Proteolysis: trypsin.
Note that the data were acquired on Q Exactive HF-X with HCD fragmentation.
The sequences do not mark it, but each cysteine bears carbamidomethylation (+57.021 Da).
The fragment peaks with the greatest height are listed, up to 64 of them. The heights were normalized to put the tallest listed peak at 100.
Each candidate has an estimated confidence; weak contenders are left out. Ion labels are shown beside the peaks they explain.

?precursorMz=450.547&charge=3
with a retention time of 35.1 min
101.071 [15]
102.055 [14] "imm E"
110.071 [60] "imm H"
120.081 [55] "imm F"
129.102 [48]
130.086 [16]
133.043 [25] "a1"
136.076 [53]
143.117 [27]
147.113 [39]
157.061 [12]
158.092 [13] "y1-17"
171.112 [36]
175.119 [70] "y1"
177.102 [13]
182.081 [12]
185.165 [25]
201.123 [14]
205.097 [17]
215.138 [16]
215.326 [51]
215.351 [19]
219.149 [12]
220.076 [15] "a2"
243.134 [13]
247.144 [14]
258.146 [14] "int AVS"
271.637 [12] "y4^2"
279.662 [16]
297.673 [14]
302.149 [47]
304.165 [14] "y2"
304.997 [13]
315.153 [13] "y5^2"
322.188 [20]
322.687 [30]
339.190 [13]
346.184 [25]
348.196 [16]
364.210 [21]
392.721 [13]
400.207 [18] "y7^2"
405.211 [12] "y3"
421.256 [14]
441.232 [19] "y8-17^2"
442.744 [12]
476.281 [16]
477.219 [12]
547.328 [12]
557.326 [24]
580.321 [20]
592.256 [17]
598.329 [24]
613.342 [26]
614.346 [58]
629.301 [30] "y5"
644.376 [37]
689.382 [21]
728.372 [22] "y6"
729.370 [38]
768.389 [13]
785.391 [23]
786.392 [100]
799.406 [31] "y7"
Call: CSGFVAVSHTER
Match probability: 99%
Mods: only the fixed ones
Formula: C56H88N18O19S
Theoretical neutral mass: 1348.6194 Da
Explained intensity: 28%
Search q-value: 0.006
Measured neutral mass: 1348.619 Da
Residues whose order the peaks leave open: C1-V5